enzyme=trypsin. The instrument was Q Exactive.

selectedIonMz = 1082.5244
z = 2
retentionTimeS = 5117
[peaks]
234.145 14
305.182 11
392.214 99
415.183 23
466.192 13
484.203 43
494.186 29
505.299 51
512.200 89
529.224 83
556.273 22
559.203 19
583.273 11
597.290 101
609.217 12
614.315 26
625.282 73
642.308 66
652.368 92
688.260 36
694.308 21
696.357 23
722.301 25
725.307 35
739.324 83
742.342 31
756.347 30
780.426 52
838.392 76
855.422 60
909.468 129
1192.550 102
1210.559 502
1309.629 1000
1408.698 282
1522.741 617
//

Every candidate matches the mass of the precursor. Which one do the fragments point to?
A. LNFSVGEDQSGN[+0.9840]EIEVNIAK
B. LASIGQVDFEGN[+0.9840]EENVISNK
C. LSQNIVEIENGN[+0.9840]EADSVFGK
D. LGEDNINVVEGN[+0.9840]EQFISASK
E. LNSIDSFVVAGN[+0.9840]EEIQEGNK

Candidate D. The b and y ion matches total 0 for A, 0 for B, 0 for C, 16 for D and 0 for E.

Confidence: confident, 98%
Fragment assignments: 1309.63 = y12, 1522.74 = y14, 1210.56 = y11, 1408.70 = y13, 909.47 = y8, 1192.55 = y11-H2O, 392.21 = y4, 652.37 = y6, 512.20 = b5-NH3, 739.32 = b7-NH3, 529.22 = b5, 838.39 = b8-NH3, 625.28 = b6-NH3, 642.31 = b6, 855.42 = b8, 780.43 = y7, 505.30 = y5, 756.35 = b7, 614.32 = a6, 415.18 = b4, 234.15 = y2, 305.18 = y3